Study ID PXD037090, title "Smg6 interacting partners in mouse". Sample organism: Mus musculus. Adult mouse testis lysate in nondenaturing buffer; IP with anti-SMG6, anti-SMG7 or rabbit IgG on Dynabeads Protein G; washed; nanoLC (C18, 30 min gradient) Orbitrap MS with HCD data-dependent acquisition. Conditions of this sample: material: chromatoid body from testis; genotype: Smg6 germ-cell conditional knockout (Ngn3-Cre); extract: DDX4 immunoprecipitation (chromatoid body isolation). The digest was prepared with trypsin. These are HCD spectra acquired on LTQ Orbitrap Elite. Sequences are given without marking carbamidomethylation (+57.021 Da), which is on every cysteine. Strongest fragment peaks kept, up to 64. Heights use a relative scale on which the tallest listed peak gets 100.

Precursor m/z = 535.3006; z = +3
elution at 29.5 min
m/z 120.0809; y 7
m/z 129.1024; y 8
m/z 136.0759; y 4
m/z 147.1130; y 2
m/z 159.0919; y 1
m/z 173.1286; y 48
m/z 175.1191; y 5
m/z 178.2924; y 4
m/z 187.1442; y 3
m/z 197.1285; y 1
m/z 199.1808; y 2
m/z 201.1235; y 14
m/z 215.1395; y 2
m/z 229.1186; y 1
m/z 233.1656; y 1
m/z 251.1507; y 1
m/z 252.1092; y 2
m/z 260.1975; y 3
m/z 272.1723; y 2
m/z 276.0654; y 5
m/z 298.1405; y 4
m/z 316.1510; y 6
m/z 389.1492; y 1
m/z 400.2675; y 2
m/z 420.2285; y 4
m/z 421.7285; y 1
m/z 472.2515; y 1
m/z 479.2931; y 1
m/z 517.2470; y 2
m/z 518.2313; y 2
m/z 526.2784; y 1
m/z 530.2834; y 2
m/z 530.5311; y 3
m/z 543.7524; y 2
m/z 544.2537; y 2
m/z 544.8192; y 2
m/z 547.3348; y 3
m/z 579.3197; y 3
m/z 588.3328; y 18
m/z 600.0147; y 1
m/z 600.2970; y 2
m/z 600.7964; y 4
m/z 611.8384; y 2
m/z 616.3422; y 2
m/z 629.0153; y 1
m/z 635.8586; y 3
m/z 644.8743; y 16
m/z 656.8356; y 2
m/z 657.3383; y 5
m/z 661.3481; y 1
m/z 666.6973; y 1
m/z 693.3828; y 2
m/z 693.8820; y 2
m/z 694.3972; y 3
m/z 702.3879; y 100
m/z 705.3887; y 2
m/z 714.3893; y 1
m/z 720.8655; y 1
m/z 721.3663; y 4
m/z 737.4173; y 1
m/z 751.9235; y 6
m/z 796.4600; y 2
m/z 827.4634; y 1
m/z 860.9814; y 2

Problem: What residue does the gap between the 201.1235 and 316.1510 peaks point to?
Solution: The residue mass of aspartate (D) is 115.0269, which matches the gap of 115.0275.

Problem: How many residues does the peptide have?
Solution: Residue count: 14.

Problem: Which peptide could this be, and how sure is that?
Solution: TVDISMILSEAIRR 0.99

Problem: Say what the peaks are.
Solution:
m/z 173.1286: a2
m/z 175.1191: y1
m/z 201.1235: b2
m/z 229.1186: internal-DI
m/z 298.1405: b3-18
m/z 316.1510: b3
m/z 479.2931: y8^2+
m/z 544.8192: y9^2+
m/z 588.3328: y10^2+
m/z 644.8743: y11^2+
m/z 693.3828: y12-18^2+
m/z 693.8820: y12-18^2+ iso1
m/z 702.3879: y12^2+
m/z 714.3893: y6-17
m/z 751.9235: y13^2+